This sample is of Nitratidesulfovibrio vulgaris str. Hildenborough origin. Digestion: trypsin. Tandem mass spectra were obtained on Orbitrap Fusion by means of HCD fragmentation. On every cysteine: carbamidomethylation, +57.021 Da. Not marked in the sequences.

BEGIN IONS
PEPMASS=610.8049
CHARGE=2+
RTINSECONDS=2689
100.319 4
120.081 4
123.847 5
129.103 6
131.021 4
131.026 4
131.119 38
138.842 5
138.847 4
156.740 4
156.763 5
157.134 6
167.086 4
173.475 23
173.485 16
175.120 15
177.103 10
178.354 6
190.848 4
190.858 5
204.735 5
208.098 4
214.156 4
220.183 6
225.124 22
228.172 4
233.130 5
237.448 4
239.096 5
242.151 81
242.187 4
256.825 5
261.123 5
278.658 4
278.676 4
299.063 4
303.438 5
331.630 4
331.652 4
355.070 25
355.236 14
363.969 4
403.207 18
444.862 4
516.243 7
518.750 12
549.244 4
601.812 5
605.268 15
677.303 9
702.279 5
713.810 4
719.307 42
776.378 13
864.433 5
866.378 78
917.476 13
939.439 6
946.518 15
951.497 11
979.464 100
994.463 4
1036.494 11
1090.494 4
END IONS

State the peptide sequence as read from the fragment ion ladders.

The precursor m/z of 610.8049 at charge 2+ translates to a neutral mass of 1219.595 Da.

Beginning at water plus a proton (19.018), read the y ions from the C-terminus:
y1 175.120: +156.102 = R
y3 403.207: +228.087 = possibly M + P, or N + N
y5 605.268: +202.061 = possibly A + M, or D + S
y6 719.307: +114.039 = N
y7 866.378: +147.071 = F
y8 979.464: +113.086 = L/I
Subtract the last y ion from the whole peptide (MH+): 241.14 = possibly L/I + Q

Here is the b series, read from the N-terminus and starting from a proton (1.007):
b2 242.151: +241.144 = possibly L/I + Q
b3 355.236: +113.085 = L/I

Sequence with mass gaps: [gap 241.144]LFN[gap 202.061][gap 228.087]R. Mass does not tell L from I, so L stands for either.

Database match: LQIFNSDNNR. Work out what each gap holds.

Gap 241.144 -> LQ (241.143)
Gap 202.061 -> SD (202.059)
Gap 228.087 -> NN (228.086)
Peptide mass: 1219.595 Da (calculated).

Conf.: 99%
Ions assigned:
979.464 y8
242.151 b2
866.378 y7
719.307 y6
225.124 b2-NH3
403.207 y3
605.268 y5
175.120 y1
355.236 b3
702.279 y6-NH3
120.081 imm F
1090.494 y9-NH3
214.156 a2